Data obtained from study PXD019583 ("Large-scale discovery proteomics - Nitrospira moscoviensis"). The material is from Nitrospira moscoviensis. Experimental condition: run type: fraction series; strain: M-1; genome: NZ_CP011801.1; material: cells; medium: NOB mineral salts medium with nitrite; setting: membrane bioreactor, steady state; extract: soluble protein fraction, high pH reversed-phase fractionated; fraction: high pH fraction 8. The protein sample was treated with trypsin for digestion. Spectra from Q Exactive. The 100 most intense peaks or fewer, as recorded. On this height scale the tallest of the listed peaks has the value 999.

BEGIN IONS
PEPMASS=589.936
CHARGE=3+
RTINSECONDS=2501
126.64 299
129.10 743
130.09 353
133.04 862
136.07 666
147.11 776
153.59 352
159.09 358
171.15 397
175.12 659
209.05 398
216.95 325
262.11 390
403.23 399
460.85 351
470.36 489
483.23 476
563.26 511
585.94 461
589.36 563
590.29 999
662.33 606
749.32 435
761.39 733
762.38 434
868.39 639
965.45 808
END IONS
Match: C[+57.0215]KGC[+57.0215]ELC[+57.0215]VVVC[+57.0215]NAAK
P(correct): 0.90
Also possible: none close
Molecular formula: C70H122N22O23S4
Intensity explained: 34%
Protein match: Pyruvate:ferredoxin oxidoreductase epsilon subunit (porE, A0A0K2G8E5)
Protein positions: 47-61
Observed mass: 1766.786 Da
What each peak is: y(1)-H2O = 129.10; y(1)-NH3 = 130.09; a(1) = 133.04; y(1) = 147.11; y(4) = 403.23; y(5) = 563.26; y(6) = 662.33; y(7) = 761.39